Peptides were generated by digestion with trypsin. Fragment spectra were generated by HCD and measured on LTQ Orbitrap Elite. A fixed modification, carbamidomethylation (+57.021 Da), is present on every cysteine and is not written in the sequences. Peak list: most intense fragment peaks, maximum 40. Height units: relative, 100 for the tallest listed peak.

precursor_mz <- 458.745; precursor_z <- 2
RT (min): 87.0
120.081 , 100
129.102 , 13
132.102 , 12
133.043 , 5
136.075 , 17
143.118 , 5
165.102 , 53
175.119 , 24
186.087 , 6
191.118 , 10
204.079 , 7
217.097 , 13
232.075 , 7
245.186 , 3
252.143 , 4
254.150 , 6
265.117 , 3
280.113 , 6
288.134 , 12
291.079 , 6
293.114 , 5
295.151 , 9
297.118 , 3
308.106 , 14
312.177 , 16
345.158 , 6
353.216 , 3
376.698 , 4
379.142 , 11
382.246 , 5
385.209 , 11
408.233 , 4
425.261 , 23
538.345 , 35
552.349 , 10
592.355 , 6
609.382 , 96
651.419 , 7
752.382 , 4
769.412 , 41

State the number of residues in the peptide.
Length: 7 residues.

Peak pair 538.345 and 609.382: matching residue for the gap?
The observed gap, 71.037, agrees with the residue mass of alanine (A), 71.037.

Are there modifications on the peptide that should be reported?
No reportable modification.

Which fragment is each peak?
175.12: y1 +R, 312.18: y2 +H, 425.26: y3 +I, 538.35: y4 +L, 609.38: y5 +A, 769.41: y6 +C, 385.21: y6²⁺, 308.11: b2 +FC, 379.14: b3 +A, 295.15: y2-NH3, 408.23: y3-NH3, 592.36: y5-NH3, 752.38: y6-NH3, 376.70: y6-NH3²⁺, 280.11: a2, 204.08: internal-CA-CO, 232.08: internal-CA, 345.16: internal-CAL, 120.08: F immonium, 133.04: C(cam) immonium

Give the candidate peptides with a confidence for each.
FCALIHR, 0.99

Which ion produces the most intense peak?
The peak at m/z 120.081 belongs to F immonium, i.e. the immonium ion of phenylalanine.

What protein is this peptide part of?
Alpha-actinin-1 (ACTN1, P12814), residues 179 to 185 (other genes whose proteins hold it: 3).